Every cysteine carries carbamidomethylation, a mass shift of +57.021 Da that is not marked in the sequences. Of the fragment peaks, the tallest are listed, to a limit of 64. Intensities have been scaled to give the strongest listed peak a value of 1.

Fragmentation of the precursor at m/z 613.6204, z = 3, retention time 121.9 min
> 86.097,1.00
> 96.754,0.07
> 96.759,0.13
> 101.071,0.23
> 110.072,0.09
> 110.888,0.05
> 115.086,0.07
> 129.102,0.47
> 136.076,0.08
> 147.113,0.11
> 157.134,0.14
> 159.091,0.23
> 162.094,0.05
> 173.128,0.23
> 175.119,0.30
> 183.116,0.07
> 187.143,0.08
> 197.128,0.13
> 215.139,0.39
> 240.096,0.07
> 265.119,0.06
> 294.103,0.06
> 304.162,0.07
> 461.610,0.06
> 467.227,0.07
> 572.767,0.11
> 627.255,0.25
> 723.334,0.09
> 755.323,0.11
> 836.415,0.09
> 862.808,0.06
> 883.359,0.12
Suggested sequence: ELWKDQGVQQCYER
Conf.: fairly confident
Alternatives: nothing close
Mods: only the fixed ones
Calculated mass: 1837.8417 Da
Precursor error: -1.3 ppm
Cleavages seen: 5 of 13
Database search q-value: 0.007
From protein: Guanine nucleotide-binding protein G(s) subunit alpha (TRIADDRAFT_35829, B3RVD7)
Order not shown by the fragments: E1-Q9
Fragment ions: 86.097 -> imm. L/I, 101.071 -> imm. Q, 136.076 -> imm. Y, 159.091 -> imm. W, 175.119 -> y1+, 215.139 -> a2+, 304.162 -> y2+, 467.227 -> y3+, 627.255 -> y4+, 755.323 -> y5+

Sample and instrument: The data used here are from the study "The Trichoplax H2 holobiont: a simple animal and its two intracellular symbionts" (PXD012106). The origin of the sample is Trichoplax sp. H2. Sample details: material: whole animals. Digested with trypsin. Mass spectrometer: Q Exactive. Fragmentation method: HCD.